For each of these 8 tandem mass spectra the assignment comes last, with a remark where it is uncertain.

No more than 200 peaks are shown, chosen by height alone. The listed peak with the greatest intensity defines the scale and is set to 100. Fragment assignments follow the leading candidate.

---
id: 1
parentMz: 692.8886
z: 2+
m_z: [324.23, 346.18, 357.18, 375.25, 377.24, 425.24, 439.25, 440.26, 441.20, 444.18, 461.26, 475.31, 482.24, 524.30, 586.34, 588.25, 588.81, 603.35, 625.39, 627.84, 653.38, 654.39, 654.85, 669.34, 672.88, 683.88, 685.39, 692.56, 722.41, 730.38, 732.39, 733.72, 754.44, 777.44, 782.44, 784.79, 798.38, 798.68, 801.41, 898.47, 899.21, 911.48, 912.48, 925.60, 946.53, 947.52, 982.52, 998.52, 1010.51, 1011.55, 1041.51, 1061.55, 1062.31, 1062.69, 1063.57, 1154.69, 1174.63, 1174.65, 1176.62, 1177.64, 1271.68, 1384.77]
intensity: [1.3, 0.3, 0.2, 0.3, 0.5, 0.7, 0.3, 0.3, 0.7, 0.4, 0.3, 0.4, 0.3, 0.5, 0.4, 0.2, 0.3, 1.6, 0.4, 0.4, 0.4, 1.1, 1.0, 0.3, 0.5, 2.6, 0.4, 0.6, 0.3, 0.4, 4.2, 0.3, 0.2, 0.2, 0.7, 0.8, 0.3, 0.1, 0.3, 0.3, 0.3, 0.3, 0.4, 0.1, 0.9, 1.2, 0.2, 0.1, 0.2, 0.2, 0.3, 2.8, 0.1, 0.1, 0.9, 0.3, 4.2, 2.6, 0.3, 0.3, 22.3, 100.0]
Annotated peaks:
603.35 y5+
732.39 y6+ +E
1061.55 y8+ +DK(hib)
1174.63 y9+ +I
1271.68 y10+ +P
324.23 b3+ +LPI
439.25 b4+ +D
653.38 b5+ +K(hib)
911.48 b7+ +EE
683.88 parent-H2O++
1384.77 parent+
588.25 int DK(hib)EE
798.38 int PIDK(hib)EE
Peptide call: LPIDK(hib)EEVSLR - 0.90
Monoisotopic mass: 1383.7609 Da
Protein: Structural maintenance of chromosomes protein 3 (Smc3, Q9CW03)

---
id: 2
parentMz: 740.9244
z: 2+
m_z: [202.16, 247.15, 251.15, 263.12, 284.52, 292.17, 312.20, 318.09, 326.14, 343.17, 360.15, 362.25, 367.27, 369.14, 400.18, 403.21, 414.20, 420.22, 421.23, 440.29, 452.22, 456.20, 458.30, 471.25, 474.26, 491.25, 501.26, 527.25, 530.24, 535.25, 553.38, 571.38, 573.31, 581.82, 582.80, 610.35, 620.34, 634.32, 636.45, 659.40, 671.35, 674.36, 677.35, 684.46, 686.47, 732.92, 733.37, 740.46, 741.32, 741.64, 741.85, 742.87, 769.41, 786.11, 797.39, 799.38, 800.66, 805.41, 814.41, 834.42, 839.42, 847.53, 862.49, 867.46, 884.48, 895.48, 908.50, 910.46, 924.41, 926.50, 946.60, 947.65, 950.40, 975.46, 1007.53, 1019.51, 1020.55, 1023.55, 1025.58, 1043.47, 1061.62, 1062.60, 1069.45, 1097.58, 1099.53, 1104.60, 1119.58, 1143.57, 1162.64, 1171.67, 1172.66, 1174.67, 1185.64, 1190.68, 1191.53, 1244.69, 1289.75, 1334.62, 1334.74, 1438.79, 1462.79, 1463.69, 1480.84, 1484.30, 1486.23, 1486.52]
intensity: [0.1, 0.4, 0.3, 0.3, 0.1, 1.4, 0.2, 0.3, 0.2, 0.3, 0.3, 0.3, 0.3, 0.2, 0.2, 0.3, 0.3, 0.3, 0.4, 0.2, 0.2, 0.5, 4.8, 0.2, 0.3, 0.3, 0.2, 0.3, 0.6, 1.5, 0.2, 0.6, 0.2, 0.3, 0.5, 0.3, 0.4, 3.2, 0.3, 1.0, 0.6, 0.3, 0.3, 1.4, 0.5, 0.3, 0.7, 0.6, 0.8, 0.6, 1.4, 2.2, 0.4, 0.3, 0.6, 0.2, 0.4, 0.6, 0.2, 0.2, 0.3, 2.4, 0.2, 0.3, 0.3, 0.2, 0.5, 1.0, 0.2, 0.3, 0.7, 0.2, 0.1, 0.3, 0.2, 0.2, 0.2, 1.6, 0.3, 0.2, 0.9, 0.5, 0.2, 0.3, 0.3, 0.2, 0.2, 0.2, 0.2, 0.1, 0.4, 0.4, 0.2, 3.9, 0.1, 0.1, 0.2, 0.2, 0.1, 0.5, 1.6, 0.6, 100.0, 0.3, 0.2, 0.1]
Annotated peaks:
458.30 y3+ +PK(hib)K
571.38 y4+ +L
684.46 y5+ +L
847.53 y6+ +Y
946.60 y7+ +V
1061.62 y8+ +D
659.40 y10++ +KQ
292.17 b2+ +YK
420.22 b3+ +Q
535.25 b4+ +D
634.32 b5+ +V
797.39 b6+ +Y
910.46 b7+ +L
1023.55 b8+ +L
1334.74 b10+ +PK(hib)
440.29 y3-H2O+
1171.67 y9-H2O+
1172.66 y9-NH3+
1480.84 parent+
Peptide call: YKQDVYLLPK(hib)K - 0.40 or none of these - 0.60

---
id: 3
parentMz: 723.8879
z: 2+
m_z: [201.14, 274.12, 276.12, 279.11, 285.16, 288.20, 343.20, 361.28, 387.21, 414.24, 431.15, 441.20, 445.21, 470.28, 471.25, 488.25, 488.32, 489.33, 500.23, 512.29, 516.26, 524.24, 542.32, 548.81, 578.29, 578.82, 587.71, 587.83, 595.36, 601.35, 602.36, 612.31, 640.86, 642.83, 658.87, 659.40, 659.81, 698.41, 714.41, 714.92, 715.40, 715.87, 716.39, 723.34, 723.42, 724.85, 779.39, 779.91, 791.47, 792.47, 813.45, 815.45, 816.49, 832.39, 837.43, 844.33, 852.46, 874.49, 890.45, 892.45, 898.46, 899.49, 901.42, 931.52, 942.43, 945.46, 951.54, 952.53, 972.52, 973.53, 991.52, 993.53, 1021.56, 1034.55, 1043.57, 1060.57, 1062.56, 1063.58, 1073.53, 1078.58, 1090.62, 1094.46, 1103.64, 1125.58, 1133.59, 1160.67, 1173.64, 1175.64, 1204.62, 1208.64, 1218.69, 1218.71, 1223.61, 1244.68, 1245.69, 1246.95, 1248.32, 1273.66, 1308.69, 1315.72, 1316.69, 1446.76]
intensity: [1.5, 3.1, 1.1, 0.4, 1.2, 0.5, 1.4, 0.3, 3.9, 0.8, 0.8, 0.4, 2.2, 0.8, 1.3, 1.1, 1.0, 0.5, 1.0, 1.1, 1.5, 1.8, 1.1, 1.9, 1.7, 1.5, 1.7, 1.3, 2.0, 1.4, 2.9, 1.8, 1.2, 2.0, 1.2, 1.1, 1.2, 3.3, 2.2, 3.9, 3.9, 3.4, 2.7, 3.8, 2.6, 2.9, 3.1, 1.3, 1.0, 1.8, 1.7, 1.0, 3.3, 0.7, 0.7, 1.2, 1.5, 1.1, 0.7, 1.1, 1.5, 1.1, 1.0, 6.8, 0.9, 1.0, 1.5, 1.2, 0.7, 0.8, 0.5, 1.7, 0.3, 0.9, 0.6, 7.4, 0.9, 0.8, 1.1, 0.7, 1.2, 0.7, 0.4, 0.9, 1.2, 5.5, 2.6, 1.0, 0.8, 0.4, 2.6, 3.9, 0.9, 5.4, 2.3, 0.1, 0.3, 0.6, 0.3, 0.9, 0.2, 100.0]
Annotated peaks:
288.20 y2+ +LR
488.32 y4+ +SL
602.36 y5+ +N
816.49 y6+ +K(hib)
931.52 y7+ +D
1060.57 y8+ +E
1173.64 y9+ +L
1244.68 y10+ +A
1315.72 y11+ +A
274.12 b3+ +MAA
387.21 b4+ +L
516.26 b5+ +E
578.82 y9-NH3++
942.43 b8-NH3+
1446.76 parent+
1245.69 y10+ 13C
Peptide call: MAALEDK(hib)NSLLR - 0.90
Monoisotopic mass: 1445.7548 Da
Protein: Liprin-alpha 1 (Ppfia1, B8QI33)

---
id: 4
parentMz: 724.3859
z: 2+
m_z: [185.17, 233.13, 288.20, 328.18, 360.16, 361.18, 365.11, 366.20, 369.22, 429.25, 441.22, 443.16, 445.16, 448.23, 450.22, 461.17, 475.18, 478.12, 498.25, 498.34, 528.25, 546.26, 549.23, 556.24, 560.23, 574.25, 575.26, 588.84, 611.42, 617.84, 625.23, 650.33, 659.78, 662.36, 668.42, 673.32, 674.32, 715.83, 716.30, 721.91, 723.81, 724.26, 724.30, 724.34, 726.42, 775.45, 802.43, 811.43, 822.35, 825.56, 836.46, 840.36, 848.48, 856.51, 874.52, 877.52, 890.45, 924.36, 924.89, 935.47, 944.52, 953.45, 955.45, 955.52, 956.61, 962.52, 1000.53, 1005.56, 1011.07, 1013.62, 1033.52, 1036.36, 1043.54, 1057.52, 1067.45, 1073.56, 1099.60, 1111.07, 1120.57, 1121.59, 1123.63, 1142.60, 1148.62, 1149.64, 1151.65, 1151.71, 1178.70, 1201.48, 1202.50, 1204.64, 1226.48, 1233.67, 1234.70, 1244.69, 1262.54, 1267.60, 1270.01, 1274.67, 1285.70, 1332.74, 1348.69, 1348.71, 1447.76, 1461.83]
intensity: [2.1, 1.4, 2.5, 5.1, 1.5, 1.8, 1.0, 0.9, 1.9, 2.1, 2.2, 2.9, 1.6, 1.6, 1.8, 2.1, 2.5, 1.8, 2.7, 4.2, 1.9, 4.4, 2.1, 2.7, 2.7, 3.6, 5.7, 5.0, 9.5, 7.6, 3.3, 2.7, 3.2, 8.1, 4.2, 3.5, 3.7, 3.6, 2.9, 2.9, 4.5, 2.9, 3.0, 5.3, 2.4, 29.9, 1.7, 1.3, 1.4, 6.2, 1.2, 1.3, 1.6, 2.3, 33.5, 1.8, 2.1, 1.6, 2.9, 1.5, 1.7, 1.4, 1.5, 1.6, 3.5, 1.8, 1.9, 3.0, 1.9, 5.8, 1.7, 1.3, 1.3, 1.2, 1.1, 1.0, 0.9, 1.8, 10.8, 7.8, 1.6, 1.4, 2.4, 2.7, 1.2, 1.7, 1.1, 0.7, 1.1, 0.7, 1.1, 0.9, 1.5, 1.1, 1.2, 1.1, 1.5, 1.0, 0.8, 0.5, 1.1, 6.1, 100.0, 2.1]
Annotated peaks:
288.20 y2+ +LR
448.23 y3+ +C(cam)
662.36 y4+ +K(hib)
775.45 y5+ +L
874.52 y6+ +V
1005.56 y7+ +M
1120.57 y8+ +D
1233.67 y9+ +L
1348.69 y10+ +D
328.18 b3+ +VDL
574.25 b5+ +DM
673.32 b6+ +V
1000.53 b8+ +LK(hib)
429.25 y6-NH3++
556.24 b5-H2O+
546.26 a5+
1447.76 parent+
360.16 int LDM
475.18 int DLDM
Peptide call: VDLDMVLK(hib)C(cam)LR - 0.90
Monoisotopic mass: 1446.7575 Da
Protein: Aldehyde dehydrogenase, mitochondrial (Aldh2, P47738)
Cleavage: one end was not made by the enzyme

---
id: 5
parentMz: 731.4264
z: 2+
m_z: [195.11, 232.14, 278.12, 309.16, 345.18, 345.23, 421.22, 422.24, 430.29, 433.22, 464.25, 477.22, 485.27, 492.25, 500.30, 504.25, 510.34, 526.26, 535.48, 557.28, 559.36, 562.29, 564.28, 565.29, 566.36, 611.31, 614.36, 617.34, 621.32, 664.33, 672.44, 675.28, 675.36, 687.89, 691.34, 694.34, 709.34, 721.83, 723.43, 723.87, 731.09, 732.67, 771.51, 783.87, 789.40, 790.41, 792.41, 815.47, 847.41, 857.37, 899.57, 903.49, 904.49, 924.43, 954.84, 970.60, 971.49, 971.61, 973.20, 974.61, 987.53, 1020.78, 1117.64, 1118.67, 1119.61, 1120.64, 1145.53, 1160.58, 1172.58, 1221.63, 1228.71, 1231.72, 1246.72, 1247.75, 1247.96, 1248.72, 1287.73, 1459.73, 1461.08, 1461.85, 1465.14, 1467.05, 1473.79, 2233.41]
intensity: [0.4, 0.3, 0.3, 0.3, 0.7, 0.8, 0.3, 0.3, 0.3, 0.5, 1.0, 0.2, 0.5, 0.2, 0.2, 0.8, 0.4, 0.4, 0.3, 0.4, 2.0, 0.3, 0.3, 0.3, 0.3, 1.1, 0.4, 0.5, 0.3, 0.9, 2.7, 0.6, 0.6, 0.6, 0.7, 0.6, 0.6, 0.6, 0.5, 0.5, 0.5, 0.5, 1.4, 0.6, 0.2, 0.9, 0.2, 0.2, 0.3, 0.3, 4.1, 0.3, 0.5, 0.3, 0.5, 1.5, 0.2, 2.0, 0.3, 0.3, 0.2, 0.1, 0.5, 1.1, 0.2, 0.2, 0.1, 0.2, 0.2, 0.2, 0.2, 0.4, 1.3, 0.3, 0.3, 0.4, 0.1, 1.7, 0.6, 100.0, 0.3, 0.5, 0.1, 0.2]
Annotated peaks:
232.14 y2+ +GR
345.23 y3+ +I
559.36 y4+ +K(hib)
672.44 y5+ +I
771.51 y6+ +V
899.57 y7+ +Q
970.60 y8+ +A
1246.72 y10+ +EF
345.18 b3+ +SKE
492.25 b4+ +F
691.34 b6+ +AQ
790.41 b7+ +V
903.49 b8+ +I
1117.64 b9+ +K(hib)
1287.73 b11+ +IG
1228.71 y10-H2O+
464.25 a4+
1461.85 parent+
Peptide call: SKEFAQVIK(hib)IGR - 0.35 or none of these - 0.65

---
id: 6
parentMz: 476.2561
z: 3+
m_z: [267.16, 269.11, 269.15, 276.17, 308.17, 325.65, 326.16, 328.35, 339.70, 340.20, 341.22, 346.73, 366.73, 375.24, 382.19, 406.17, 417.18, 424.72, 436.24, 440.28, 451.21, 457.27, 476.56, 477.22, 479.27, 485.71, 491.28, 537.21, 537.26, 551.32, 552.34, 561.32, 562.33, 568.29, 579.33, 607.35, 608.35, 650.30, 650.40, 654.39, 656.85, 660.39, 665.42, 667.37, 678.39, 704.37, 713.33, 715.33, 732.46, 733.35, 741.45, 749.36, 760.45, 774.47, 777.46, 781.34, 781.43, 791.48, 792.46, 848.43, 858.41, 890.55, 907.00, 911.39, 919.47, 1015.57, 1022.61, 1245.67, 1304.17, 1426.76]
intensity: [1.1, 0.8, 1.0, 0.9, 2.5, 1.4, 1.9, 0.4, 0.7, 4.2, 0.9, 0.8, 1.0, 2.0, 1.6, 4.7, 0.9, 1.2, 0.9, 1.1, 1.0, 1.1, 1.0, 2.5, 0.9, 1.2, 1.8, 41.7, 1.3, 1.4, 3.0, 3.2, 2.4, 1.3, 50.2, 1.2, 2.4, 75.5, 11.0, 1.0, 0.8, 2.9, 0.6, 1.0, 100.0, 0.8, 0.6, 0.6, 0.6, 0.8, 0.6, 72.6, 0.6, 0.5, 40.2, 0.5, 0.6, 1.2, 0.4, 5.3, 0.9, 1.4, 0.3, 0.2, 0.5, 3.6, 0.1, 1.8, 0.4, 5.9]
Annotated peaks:
406.17 y3+ +HSY
537.21 y4+ +M
650.30 y5+ +L
325.65 y5++
749.36 y6+ +V
848.43 y7+ +V
424.72 y7++
919.47 y8+ +A
308.17 b3+ +GIH
579.33 b6+ +SLA
678.39 b7+ +V
339.70 b7++
777.46 b8+ +V
890.55 b9+ +L
1245.67 b12+ +MHS
561.32 b6-H2O+
660.39 b7-H2O+
650.40 a7+
269.11 int MH
382.19 int LMH
Peptide call: GIHSLAVVLMHSY - 0.99
Monoisotopic mass: 1425.7439 Da
Protein: 5-oxoprolinase (Oplah, Q8K010)
Cleavage: one end was not made by the enzyme

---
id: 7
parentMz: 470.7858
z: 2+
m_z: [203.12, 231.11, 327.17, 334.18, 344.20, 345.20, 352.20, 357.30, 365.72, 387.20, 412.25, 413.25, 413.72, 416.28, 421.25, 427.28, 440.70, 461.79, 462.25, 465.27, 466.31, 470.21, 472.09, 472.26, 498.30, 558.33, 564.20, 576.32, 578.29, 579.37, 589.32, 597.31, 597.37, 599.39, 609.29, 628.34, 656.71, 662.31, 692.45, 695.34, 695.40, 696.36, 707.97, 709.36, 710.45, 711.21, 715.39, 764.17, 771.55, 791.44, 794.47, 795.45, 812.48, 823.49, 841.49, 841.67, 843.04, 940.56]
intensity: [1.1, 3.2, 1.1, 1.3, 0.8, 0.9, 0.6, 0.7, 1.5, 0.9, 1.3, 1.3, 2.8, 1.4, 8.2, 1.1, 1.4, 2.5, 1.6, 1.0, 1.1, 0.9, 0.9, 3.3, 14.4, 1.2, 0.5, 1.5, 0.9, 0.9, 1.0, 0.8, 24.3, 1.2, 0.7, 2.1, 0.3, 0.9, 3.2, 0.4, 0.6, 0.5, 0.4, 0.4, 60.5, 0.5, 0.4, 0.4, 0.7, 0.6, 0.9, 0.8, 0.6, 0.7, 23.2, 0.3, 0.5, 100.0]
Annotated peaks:
498.30 y3+ +K(hib)HK
597.37 y4+ +V
710.45 y5+ +L
841.49 y6+ +M
421.25 y6++
231.11 b2+ +VM
344.20 b3+ +L
794.47 b6+ +VK(hib)H
203.12 a2+
461.79 parent-H2O++
940.56 parent+
558.33 int MLVK(hib)
Peptide call: VMLVK(hib)HK - 0.80 or VMLVKHK(hib) - 0.05

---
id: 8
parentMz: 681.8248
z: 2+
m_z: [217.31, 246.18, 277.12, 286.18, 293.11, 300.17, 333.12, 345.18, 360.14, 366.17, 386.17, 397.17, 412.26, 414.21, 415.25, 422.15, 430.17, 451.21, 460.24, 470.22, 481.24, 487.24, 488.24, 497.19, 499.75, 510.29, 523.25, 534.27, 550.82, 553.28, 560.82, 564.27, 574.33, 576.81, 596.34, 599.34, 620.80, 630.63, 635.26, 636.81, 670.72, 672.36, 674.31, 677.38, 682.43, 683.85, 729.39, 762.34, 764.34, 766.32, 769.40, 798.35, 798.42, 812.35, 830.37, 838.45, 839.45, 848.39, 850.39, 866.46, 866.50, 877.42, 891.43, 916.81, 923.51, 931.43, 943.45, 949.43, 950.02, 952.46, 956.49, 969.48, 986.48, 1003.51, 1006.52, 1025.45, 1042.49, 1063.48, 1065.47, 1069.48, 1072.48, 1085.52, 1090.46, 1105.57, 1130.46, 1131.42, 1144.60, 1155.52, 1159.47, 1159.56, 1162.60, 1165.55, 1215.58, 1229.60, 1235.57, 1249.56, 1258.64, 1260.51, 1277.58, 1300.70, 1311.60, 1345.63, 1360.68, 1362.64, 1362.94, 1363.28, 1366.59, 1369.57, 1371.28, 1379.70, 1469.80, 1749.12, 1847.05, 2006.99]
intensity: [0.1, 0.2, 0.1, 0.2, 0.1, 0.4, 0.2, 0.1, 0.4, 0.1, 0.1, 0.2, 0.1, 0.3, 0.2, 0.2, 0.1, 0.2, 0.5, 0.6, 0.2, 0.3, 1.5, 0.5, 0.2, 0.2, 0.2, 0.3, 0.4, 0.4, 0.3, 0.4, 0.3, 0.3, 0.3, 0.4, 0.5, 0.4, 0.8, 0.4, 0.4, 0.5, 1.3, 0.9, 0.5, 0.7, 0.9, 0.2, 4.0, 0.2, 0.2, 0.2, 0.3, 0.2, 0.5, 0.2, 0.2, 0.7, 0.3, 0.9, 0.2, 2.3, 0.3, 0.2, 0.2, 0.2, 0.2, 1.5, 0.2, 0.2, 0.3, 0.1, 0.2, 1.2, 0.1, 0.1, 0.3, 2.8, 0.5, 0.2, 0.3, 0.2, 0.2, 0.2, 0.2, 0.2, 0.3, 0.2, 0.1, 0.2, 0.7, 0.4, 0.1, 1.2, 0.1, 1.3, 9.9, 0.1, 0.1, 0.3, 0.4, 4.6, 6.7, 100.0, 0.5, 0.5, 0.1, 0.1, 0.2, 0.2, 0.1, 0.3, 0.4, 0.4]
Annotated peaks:
360.14 y3+ +PED
848.39 y6+ +K(hib)HH
949.43 y7+ +T
1063.48 y8+ +N
1249.56 y9+ +W
300.17 b2+ +LW
414.21 b3+ +N
729.39 b5+ +TK(hib)
866.46 b6+ +H
1003.51 b7+ +H
1229.60 b9+ +PE
931.43 y7-H2O+
986.48 b7-NH3+
838.45 a6+
1362.64 parent+
Peptide call: LWNTK(hib)HHPED - 0.40 or none of these - 0.60

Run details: Taxon: Mus musculus. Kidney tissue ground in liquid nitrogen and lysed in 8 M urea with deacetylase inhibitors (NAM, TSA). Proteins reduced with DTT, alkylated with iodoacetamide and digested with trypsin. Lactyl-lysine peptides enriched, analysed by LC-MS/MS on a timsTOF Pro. Protease for the digest: trypsin. Which instrument? timsTOF Pro. Peaks come from MaxQuant's processed lists, in which most multiply charged fragments are given as 1+.